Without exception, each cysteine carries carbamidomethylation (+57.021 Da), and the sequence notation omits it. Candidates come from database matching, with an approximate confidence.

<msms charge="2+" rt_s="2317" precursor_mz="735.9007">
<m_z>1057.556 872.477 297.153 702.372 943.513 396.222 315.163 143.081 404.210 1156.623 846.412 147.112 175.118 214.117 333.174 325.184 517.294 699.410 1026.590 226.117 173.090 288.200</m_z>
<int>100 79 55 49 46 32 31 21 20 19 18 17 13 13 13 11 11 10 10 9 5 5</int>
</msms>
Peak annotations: 147.112 (y1 +K), 333.174 (y3 +AD), 404.210 (y4 +A), 517.294 (y5 +L), 702.372 (y7 +GQ), 872.477 (y9 +GL), 943.513 (y10 +A), 1057.556 (y11 +N), 1156.623 (y12 +V), 143.081 (b2 +AA), 214.117 (b3 +A), 315.163 (b4 +T), 297.153 (b4-H2O), 396.222 (b5-H2O), 173.090 (int. AT)
Assignment: AAATVNAGLGQLAADK, probability 99%
Modified residues: none | Formula: C62H107N19O22 | Calculated mass: 1469.7838 Da | Mass error: +2.1 ppm | Backbone bonds with an ion: 11 of 15 | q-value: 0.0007 | Measured neutral mass: 1469.787 Da

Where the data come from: Proteins were cut into peptides with trypsin. The data come from Q Exactive.